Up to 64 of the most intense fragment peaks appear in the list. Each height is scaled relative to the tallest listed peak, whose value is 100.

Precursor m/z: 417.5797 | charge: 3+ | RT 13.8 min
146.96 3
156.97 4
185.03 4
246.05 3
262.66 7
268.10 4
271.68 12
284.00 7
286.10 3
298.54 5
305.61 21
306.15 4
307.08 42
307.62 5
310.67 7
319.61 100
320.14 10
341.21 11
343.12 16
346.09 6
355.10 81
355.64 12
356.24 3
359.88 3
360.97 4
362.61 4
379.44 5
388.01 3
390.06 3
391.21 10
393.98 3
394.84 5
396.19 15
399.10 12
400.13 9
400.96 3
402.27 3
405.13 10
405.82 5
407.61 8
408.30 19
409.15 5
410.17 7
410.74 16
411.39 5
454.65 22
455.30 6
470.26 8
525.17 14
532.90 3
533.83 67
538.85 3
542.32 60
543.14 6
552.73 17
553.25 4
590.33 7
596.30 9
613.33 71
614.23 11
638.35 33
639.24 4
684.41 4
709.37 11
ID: ALREPAAQAPVK
Certainty: 0.99
Mods: none; Calculated monoisotopic mass: 1249.7143 Da; Share of listed intensity explained: 70%; Peptide ends: one end was not made by the enzyme; Order not fixed by the main ion series: Q8-A9, P10-V11
Annotated peaks:
m/z 319.61: b6++
m/z 355.10: b7++
m/z 613.33: y6
m/z 533.83: y10++
m/z 542.32: y5
m/z 307.08: y6++
m/z 638.35: b6
m/z 454.65: b9++
m/z 552.73: b11++
m/z 343.12: y3
m/z 396.19: y4-H2O
m/z 271.68: y5++
m/z 341.21: b3
m/z 709.37: b7
m/z 614.23: y6 isotope
m/z 391.21: y8++
m/z 596.30: y6-NH3
m/z 470.26: b4
m/z 590.33: y11++
m/z 543.14: y5 isotope
m/z 684.41: y7
m/z 185.03: b2
m/z 639.24: b6 isotope

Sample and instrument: The specimen is from Homo sapiens. Protease: trypsin. The instrument used was LTQ Orbitrap Velos. Fragment tolerance: 0.5 m/z.